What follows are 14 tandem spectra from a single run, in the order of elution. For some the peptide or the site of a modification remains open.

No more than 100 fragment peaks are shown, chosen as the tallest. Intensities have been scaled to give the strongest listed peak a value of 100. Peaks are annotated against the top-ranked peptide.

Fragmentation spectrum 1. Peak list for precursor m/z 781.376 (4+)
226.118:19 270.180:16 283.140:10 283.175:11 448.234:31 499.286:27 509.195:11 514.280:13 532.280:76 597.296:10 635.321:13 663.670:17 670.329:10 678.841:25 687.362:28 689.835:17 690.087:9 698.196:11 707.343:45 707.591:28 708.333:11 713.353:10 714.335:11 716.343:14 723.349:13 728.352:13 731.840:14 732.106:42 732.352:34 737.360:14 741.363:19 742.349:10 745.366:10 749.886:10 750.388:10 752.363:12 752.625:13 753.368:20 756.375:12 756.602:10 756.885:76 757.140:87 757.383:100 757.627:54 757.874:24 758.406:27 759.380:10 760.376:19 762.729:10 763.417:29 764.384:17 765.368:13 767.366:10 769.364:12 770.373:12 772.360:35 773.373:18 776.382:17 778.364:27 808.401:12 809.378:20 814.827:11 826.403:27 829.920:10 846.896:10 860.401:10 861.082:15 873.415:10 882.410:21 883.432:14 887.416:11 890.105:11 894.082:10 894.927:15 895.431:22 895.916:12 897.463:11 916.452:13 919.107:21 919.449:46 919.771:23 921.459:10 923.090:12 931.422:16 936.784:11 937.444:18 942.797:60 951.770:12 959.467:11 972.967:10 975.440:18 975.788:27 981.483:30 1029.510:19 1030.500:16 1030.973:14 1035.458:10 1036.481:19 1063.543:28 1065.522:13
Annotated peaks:
ion	m/z
y5	499.286
y7	687.362
y8	758.406
y9++	448.234
y11	1063.543
y11++	532.280
y17++	829.920
y20+++	663.670
y28+++	951.770
y29+++	975.440
y29++++	731.840
y30++++	756.602
b3	270.180
b19++	972.967
y7-NH3	670.329
y8-NH3	741.363
b10-H3PO4	921.459
b11-H3PO4	1036.481
b20-H3PO4++	981.483
b22-H3PO4++	1065.522
parent-H3PO4++++	756.885
parent-H3PO4++++ iso1	757.140
Peptide matches:
* VVASS[Phospho]TGHLSDSSRGPPTKDPAHASTPPGTK [very low, 20%]
* VVASSTGHLS[Phospho]DSSRGPPTKDPAHASTPPGTK [very low, 20%]
* VVAS[Phospho]STGHLSDSSRGPPTKDPAHASTPPGTK [very low, 15%]
* VVASSTGHLSDS[Phospho]SRGPPTKDPAHASTPPGTK [very low, 10%]
Same sequence; the site is what is uncertain.
Measured neutral mass: 3121.475 Da

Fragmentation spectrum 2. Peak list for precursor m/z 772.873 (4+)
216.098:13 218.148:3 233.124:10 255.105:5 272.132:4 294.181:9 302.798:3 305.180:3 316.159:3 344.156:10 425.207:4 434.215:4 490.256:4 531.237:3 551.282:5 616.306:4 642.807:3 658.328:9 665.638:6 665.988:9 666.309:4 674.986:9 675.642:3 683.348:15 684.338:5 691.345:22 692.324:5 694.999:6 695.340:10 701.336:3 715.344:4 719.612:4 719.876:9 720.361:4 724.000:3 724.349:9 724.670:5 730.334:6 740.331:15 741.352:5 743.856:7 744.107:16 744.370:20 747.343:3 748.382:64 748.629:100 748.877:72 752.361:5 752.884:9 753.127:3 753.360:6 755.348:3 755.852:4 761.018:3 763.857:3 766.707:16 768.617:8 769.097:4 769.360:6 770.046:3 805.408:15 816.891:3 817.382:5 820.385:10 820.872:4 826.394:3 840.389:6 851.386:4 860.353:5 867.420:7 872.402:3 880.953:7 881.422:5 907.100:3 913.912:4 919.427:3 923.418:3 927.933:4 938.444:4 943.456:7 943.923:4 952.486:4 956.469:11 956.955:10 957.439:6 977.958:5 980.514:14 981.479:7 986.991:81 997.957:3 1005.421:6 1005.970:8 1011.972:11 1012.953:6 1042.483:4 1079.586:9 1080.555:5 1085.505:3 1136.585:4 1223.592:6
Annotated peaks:
ion	m/z
y2	218.148
y3	305.180
y6	490.256
y16++	740.331
y23+++	741.352
y30++++	744.107
b2	272.132
b6	683.348
b8	867.420
b8++	434.215
b9	980.514
b10	1079.586
b11	1136.585
b15++	805.408
b21+++	744.370
y8-H3PO4	616.306
y15-H3PO4++	642.807
y16-H3PO4++	691.345
y17-H3PO4++	755.852
y18-H3PO4++	820.385
y18-H2O++	860.353
y20-H3PO4++	927.933
y21-H3PO4++	956.469
y22-H3PO4++	1005.970
b2-NH3	255.105
b6-NH3	666.309
b8-H2O++	425.207
parent-H3PO4++++	748.382
parent-NH3++++	768.617
int GAS	216.098
parent-H3PO4++++ iso1	748.629
parent-H3PO4++++ iso2	748.877
Peptide matches:
* DRPVSQPSLVGSKEEPPPSRSGSGS[Phospho]GGASAK [low, 40%]
* DRPVSQPSLVGSKEEPPPSRSGS[Phospho]GSGGASAK [very low, 25%]
* DRPVSQPSLVGSKEEPPPSRS[Phospho]GSGSGGASAK [very low, 10%]
* DRPVSQPSLVGSKEEPPPS[Phospho]RSGSGSGGASAK [very low, 5%]
Same sequence; the site is what is uncertain.
Protein: Serine/threonine-protein kinase WNK1 (Wnk1, P83741)
Residues: 161-191
Measured neutral mass: 3087.463 Da

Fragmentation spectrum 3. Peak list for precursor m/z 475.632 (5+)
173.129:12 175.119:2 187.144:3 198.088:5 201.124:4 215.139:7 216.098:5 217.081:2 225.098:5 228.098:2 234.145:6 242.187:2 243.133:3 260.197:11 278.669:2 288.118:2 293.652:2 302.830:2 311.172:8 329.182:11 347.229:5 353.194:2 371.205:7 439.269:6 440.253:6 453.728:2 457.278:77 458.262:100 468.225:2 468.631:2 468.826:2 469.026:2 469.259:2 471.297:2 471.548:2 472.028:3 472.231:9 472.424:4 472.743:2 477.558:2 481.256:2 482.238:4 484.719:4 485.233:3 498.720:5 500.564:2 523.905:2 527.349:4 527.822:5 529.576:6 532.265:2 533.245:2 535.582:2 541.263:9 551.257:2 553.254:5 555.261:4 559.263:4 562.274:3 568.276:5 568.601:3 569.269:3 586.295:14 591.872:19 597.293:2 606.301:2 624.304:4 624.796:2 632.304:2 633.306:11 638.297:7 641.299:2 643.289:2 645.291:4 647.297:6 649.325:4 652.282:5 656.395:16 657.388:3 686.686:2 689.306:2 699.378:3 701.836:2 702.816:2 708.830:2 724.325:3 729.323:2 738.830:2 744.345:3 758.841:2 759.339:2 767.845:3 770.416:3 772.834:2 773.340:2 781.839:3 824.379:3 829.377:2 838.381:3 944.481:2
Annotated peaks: none made
Peptide matches: unknown
Measured neutral mass: 2373.124 Da

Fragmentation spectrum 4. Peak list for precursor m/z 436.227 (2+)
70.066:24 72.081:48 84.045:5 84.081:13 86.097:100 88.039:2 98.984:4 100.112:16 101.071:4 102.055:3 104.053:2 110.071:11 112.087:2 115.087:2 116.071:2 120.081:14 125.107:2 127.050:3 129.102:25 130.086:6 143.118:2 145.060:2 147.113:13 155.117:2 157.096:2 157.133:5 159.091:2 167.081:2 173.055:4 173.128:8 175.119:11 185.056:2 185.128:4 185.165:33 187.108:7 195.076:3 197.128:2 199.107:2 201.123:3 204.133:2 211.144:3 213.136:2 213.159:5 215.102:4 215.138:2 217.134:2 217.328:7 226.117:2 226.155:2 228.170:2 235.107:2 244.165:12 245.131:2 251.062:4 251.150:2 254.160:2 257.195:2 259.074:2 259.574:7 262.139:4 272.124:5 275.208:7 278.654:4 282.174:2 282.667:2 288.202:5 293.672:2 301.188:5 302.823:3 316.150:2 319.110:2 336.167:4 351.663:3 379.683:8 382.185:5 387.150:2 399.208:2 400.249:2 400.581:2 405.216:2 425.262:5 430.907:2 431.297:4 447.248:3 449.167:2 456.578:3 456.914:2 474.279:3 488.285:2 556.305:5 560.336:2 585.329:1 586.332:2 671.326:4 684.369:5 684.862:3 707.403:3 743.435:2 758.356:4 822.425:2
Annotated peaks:
ion	m/z
y1	175.119
y2	288.202
y3	425.262
y4	556.305
y4++	278.654
y5	671.326
y5++	336.167
y6	758.356
y6++	379.683
b2	201.123
b3	316.150
a2	173.128
Imm-L/I	86.097
Imm-D	88.039
Imm-M	104.053
Imm-H	110.071
Imm-R-NH3	112.087
Peptide matches:
* LSDMHLR [moderate, 80%]
Measured neutral mass: 870.439 Da

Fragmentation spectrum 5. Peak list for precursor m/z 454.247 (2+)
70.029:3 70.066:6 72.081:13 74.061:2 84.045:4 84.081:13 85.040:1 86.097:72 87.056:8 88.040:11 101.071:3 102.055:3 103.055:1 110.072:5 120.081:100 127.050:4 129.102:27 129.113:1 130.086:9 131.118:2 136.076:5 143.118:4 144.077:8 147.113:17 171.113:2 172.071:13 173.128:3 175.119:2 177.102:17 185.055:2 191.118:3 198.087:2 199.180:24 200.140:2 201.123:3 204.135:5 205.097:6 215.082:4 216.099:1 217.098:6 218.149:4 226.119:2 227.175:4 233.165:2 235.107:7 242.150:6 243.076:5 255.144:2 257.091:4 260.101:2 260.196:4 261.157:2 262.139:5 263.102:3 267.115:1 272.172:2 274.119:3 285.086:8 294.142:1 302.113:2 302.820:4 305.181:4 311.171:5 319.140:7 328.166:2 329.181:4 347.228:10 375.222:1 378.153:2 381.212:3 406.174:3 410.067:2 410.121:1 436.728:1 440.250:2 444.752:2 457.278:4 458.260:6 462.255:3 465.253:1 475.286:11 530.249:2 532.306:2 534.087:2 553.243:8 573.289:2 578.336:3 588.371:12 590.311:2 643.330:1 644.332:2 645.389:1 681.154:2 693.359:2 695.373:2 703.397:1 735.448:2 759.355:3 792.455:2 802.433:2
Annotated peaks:
ion	m/z
y1	147.113
y2	204.135
y3	261.157
y6	532.306
y7	645.389
y8	792.455
b2	263.102
b5	590.311
y1-H2O	129.102
y1-NH3	130.086
a1	88.040
a2	235.107
int GGG	172.071
int TGG-H2O	198.087
int TGG	216.099
int ITGG	329.181
int FLIT	475.286
Imm-T	74.061
Imm-K-NH3	84.081
Imm-L/I	86.097
Imm-F	120.081
Peptide matches:
* DFLITGGGK [moderate, 80%]
Measured neutral mass: 906.479 Da

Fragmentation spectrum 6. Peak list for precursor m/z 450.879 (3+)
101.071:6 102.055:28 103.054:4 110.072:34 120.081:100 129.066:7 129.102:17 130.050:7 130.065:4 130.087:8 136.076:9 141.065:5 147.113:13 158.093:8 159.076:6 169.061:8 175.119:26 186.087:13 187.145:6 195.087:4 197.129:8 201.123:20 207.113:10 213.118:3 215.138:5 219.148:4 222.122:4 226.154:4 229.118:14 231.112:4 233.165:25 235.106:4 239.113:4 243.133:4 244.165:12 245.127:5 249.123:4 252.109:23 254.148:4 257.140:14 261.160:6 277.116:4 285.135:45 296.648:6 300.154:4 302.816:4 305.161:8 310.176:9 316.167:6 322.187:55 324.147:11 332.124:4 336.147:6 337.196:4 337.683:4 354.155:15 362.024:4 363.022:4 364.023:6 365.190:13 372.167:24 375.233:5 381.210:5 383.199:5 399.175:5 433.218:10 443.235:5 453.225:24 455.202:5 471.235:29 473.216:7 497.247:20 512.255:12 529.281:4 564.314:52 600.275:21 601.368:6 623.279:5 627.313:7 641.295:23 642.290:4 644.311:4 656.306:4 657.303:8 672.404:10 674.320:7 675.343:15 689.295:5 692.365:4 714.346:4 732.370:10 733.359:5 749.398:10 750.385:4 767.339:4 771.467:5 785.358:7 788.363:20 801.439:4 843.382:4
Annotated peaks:
ion	m/z
y3	383.199
y5	497.247
y5++	249.123
y6	644.311
b2	235.106
b3	372.167
b4	473.216
b6++	354.155
y2-NH3	229.118
y3-H2O	365.190
y11-H2O++	623.279
b4-H2O	455.202
b6-H2O	689.295
a2	207.113
int GGH	252.109
int FGGH	399.175
Imm-H	110.072
Imm-F	120.081
Peptide matches:
* SFHTFSFGGHLN [low, 55%]
Measured neutral mass: 1349.615 Da

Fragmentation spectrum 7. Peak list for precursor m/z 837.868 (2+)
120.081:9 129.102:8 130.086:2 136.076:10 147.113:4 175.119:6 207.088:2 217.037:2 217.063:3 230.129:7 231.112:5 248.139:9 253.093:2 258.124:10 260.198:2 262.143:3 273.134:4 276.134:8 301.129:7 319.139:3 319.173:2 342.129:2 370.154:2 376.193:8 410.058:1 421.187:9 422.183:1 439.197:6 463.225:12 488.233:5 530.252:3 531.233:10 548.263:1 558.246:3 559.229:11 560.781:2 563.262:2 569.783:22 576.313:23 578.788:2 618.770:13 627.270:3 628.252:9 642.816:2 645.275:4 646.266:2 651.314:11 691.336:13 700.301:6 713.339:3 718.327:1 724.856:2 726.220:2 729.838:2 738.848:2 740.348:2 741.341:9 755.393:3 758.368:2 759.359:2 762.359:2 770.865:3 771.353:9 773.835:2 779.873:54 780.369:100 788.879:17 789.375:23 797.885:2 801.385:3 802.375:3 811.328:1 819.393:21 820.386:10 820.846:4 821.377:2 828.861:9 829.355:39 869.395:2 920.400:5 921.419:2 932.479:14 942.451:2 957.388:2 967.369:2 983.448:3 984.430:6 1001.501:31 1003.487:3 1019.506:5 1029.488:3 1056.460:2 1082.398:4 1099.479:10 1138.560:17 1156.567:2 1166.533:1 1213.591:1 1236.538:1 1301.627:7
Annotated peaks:
ion	m/z
y1	175.119
y3	319.173
y4	376.193
y5	463.225
y6	576.313
y7	691.336
y8	819.393
y9	932.479
y10	1099.479
y11	1236.538
y11++	618.770
y12++	700.301
y13++	773.835
b2	276.134
b3	439.197
y8-H2O	801.385
y8-NH3	802.375
y10-H3PO4	1001.501
y11-H3PO4	1138.560
y11-H3PO4++	569.783
y12-H3PO4	1301.627
y12-H3PO4++	651.314
y13-H3PO4++	724.856
b2-H2O	258.124
b3-H2O	421.187
b4-H2O	558.246
b4-NH3	559.229
b5-H3PO4	645.275
b5-NH3	726.220
b6-H3PO4	758.368
b7-NH3	967.369
b8-NH3	1082.398
a2	248.139
parent-H3PO4++	788.879
parent-H2O++	828.861
parent-NH3++	829.355
int YH-CO	273.134
int YH	301.129
Imm-F	120.081
Imm-Y	136.076
parent-H3PO4++ iso1	789.375
Peptide matches:
* QFYHS[Phospho]IQDLSGGSR [very high, 99%]
Molecular formula: C69H104N21O26P
Intensity explained: 55%
Backbone bonds with an ion: 12 of 13
Protein: Serine/threonine-protein kinase A-Raf (Araf, P04627)
Residues: 153-166
Measured neutral mass: 1673.721 Da
Order not fixed by the main ion series: G12-S13

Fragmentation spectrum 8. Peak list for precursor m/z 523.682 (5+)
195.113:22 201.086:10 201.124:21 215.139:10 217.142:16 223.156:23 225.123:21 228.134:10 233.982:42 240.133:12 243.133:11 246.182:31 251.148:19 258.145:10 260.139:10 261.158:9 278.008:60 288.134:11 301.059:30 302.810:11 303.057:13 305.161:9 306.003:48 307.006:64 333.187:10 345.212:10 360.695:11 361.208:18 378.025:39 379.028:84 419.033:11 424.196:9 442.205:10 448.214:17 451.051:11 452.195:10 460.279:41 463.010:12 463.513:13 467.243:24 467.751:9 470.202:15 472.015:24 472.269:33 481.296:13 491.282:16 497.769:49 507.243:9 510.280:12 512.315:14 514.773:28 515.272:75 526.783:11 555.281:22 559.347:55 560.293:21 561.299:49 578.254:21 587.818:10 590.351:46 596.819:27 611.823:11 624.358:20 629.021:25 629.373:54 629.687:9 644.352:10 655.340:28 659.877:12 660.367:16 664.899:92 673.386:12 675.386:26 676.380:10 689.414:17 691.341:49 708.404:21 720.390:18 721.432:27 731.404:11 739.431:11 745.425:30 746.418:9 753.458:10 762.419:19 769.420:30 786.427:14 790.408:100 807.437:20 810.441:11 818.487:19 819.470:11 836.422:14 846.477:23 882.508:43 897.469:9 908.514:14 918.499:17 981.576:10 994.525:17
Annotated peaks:
ion	m/z
y6	673.386
y7	810.441
y8	897.469
y9	994.525
y9++	497.769
y10++	555.281
y11++	611.823
y12++	655.340
b2	251.148
b11++	561.299
b12++	596.819
y2-NH3	258.145
b6-NH3	629.373
b12-H2O++	587.818
b13-H2O++	644.352
a2	223.156
Peptide matches:
* HILKPGTTESGALSLDPSHIGDLQK [high, 90%]
Molecular formula: C114H188N32O38
Intensity explained: 16%
Backbone bonds with an ion: 10 of 24
Protein: FMR1-interacting protein NUFIP2 (Nufip2, Q5F2E7)
Residues: 576-600
Measured neutral mass: 2613.374 Da
Order not fixed by the main ion series: H1-I2, L3-G11, I20-K25

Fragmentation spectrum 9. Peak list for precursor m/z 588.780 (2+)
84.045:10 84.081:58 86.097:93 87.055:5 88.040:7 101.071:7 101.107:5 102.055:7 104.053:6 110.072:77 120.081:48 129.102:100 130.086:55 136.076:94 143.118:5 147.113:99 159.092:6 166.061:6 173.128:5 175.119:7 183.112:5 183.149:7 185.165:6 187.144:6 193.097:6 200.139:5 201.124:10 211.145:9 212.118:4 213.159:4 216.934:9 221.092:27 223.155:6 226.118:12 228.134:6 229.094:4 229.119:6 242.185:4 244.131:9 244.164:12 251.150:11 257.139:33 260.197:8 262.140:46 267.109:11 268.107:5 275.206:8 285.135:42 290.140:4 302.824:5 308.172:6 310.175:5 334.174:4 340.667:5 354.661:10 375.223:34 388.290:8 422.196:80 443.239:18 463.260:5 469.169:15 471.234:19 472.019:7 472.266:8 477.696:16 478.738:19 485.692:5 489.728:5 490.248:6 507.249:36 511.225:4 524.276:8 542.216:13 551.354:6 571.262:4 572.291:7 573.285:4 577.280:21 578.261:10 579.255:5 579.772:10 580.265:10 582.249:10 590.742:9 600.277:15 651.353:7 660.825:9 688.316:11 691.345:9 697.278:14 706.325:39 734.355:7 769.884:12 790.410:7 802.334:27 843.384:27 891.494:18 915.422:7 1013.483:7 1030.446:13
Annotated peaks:
ion	m/z
y1	147.113
y2	262.140
y3	375.223
y4	490.248
y5	577.280
y6	706.325
y7	843.384
y7++	422.196
y8++	478.738
y9	1013.483
y9++	507.249
b2	221.092
b3	334.174
b4	471.234
b5	600.277
b7	802.334
b8	915.422
b9	1030.446
y1-H2O	129.102
y1-NH3	130.086
y2-H2O	244.131
y6-H2O	688.316
a2	193.097
a4	443.239
parent-H2O++	579.772
parent-NH3++	580.265
int DL-CO	201.124
int LH-CO	223.155
int DL	229.119
int LH	251.150
int HE	267.109
int GLH	308.172
int HESD	469.169
Imm-E-H2O	84.045
Imm-K-NH3	84.081
Imm-L/I	86.097
Imm-D	88.040
Imm-K	101.107
Imm-E	102.055
Imm-H	110.072
Imm-Y	136.076
Peptide matches:
* YGLHESDLDK [very high, 99%]
Molecular formula: C51H77N13O19
Intensity explained: 69%
Backbone bonds with an ion: 9 of 9
Protein: 2-oxoglutarate dehydrogenase complex component E1 (Ogdh, Q60597)
Residues: 175-184
Measured neutral mass: 1175.545 Da
Order not fixed by the main ion series: none

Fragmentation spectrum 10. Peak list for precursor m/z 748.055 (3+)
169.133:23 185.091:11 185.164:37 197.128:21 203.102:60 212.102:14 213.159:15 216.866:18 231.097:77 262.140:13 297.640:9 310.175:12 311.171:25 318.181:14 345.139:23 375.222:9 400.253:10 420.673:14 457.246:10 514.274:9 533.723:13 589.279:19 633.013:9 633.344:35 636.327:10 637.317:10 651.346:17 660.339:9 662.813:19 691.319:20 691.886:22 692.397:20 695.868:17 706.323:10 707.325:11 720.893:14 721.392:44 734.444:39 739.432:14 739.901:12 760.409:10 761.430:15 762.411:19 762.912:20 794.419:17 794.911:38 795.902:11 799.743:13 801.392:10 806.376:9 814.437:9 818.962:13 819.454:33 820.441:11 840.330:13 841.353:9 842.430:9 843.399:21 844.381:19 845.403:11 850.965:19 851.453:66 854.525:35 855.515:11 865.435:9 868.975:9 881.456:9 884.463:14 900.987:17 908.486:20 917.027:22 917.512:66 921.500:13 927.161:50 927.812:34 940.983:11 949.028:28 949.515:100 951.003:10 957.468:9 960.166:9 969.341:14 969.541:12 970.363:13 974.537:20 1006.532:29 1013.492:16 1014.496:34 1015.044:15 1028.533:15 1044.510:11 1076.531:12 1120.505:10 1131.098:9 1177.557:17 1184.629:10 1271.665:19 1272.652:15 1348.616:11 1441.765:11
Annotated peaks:
ion	m/z
y4	400.253
y8	854.525
y9	969.541
y11	1184.629
y12	1271.665
y12++	636.327
y14	1441.765
y14++	721.392
y15++	794.911
y16++	851.453
y17++	900.987
y18++	949.515
y18+++	633.344
y19++	1006.532
b2	231.097
b3	345.139
b7	801.392
y15-CH4SO++	762.912
y16-CH4SO++	819.454
y16-H2O++	842.430
y18-CH4SO++	917.512
y18-NH3++	940.983
y19-CH4SO++	974.537
b6-NH3	637.317
a2	203.102
int NPV	311.171
int PVIM[Oxidation]	457.246
Peptide matches:
* TENPVIM[Oxidation]GLSSQN[Deamidated]GQLRGPVK [very high, 98%]
Molecular formula: C94H160N28O33S
Intensity explained: 41%
Backbone bonds with an ion: 11 of 20
Protein: Probable ATP-dependent RNA helicase DDX6 (Ddx6, P54823)
Residues: 6-26
Measured neutral mass: 2241.143 Da
Order not fixed by the main ion series: T1-E2, G8-L9, S11-Q12, G14-R17, G18-K21

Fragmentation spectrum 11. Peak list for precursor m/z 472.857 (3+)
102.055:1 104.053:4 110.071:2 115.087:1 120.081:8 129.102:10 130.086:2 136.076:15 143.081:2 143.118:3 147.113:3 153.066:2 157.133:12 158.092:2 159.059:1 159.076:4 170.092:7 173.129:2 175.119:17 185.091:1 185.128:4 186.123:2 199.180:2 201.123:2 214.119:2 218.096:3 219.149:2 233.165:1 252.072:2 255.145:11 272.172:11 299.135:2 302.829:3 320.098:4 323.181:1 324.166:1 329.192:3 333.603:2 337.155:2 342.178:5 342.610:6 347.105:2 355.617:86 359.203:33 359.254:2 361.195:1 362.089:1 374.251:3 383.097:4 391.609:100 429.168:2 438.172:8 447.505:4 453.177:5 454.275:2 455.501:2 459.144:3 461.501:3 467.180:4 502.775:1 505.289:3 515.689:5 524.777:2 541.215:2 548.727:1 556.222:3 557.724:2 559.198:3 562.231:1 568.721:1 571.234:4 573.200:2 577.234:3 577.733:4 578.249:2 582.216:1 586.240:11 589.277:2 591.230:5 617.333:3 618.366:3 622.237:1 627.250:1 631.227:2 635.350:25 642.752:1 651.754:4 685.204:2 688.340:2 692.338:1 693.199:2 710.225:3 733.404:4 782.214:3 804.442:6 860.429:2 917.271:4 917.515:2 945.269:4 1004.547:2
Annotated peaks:
ion	m/z
y1	175.119
y2	272.172
y3	359.203
y5	635.350
y8++	557.724
y9++	586.240
y10++	651.754
b6	782.214
b7	945.269
y1-NH3	158.092
y2-NH3	255.145
y3-NH3	342.178
y4-H2O	454.275
y5-H2O	617.333
y8-H2O++	548.727
y9-H2O++	577.234
y9-NH3++	577.733
y10-H2O++	642.752
a2	218.096
parent-NH3+++	467.180
Imm-M	104.053
Imm-Y	136.076
Peptide matches:
* NMGYYDYISPR + a calcium ion in place of two protons (+37.947 Da) (site open) [high, 90%]
Protein: 2-oxoglutarate dehydrogenase-like, mitochondrial (Ogdhl, E9Q7L0)
Residues: 967-977
Measured neutral mass: 1415.549 Da

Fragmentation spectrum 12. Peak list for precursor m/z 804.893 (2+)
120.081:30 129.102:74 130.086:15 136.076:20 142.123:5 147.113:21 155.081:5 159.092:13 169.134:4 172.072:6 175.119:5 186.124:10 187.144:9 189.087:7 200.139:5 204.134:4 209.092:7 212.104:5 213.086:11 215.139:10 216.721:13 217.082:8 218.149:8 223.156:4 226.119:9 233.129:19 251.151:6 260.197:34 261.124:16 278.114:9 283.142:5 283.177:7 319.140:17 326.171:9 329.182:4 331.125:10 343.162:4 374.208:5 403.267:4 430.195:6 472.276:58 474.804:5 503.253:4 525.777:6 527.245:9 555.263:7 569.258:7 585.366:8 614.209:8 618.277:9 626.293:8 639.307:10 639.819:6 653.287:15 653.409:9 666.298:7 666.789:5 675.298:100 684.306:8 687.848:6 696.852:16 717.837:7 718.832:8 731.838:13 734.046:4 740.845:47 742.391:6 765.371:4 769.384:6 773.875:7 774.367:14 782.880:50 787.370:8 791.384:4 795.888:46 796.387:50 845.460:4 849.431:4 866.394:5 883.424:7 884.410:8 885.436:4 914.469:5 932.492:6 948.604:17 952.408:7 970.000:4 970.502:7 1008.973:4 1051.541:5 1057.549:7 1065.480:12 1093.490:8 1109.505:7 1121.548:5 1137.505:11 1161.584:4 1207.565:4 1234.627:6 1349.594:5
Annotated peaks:
ion	m/z
y1	147.113
y2	260.197
y4	472.276
y5	585.366
y12++	696.852
b2	217.082
b3	331.125
b4	430.195
b10	1137.505
b12	1349.594
y1-H2O	129.102
y1-NH3	130.086
y10-H2O	1161.584
y12-H2O++	687.848
a2	189.087
parent-H2O++	795.888
parent-NH3++	796.387
int IPD	326.171
int ENV	343.162
Peptide matches:
* SENVENTVIIPDIK with a calcium ion in place of two protons (+37.947 Da) (unlocalised) [high, 90%]
Protein: E3 ubiquitin-protein ligase MYCBP2 (Mycbp2, Q7TPH6)
Residues: 127-140
Measured neutral mass: 1607.771 Da

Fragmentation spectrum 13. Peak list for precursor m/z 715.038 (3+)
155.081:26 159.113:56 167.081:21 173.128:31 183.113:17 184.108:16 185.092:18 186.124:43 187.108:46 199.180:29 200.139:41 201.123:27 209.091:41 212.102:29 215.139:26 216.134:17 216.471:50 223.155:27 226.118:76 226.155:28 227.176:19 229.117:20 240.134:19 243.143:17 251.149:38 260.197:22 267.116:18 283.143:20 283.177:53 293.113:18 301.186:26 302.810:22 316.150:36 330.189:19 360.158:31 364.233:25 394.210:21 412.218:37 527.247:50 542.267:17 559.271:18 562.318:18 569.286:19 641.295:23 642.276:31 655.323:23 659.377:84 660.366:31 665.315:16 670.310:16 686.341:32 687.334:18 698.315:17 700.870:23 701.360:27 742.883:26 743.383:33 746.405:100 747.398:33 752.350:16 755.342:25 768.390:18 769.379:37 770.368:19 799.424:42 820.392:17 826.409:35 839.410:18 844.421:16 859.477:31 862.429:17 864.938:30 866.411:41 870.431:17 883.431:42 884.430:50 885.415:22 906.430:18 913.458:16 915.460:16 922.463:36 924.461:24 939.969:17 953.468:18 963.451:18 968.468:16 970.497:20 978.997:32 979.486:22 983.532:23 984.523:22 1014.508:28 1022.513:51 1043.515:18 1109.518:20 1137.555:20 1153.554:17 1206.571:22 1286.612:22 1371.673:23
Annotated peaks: none made
Peptide matches: unknown
Measured neutral mass: 2142.092 Da

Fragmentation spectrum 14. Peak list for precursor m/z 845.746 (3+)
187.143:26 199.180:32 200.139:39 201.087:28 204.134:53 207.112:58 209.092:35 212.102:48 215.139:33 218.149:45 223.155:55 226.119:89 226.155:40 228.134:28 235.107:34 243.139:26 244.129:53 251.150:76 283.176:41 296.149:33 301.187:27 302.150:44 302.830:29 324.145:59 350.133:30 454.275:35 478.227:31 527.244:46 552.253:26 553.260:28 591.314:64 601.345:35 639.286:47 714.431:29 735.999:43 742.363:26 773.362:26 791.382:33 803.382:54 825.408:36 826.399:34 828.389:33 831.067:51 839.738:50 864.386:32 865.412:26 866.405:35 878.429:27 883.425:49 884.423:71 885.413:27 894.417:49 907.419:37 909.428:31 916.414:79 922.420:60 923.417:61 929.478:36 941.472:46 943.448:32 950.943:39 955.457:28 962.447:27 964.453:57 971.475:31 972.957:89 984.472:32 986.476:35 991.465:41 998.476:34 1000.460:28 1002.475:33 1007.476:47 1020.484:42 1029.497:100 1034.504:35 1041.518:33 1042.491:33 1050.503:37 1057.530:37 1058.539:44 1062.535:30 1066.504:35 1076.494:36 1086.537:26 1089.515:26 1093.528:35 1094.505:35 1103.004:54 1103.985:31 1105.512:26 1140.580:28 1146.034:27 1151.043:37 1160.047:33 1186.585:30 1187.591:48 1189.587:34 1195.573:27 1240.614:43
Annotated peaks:
ion	m/z
y2	218.149
y16++	916.414
y17++	972.957
y18++	1029.497
y19++	1093.528
y20++	1151.043
y21++	1186.585
y21+++	791.382
b2	235.107
b3	350.133
b4	478.227
b5	591.314
b10	1062.535
b16++	909.428
b19++	1103.004
y2-H2O	200.139
y16-H2O++	907.419
y17-NH3++	964.453
y18-H2O++	1020.484
a2	207.112
parent-H2O+++	839.738
Peptide matches:
* YADKLIAEGTVTLQEFEEEIAK plus a calcium ion in place of two protons (+37.947 Da), site not determined [very low, 30%]
Measured neutral mass: 2534.216 Da

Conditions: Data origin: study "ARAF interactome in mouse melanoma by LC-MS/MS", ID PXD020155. The sample was sourced from Mus musculus. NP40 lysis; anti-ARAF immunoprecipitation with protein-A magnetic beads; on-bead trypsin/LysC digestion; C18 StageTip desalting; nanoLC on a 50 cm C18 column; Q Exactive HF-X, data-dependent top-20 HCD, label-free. Sample conditions: strain: NRAS-mutated mouse melanoma cells; material: cultured melanoma cells; medium: HAM F-12 with 10% fetal bovine serum; extract: anti-ARAF immunoprecipitation, on-bead tryptic digest. Protease: trypsin. Which instrument and fragmentation? Q Exactive HF-X and HCD.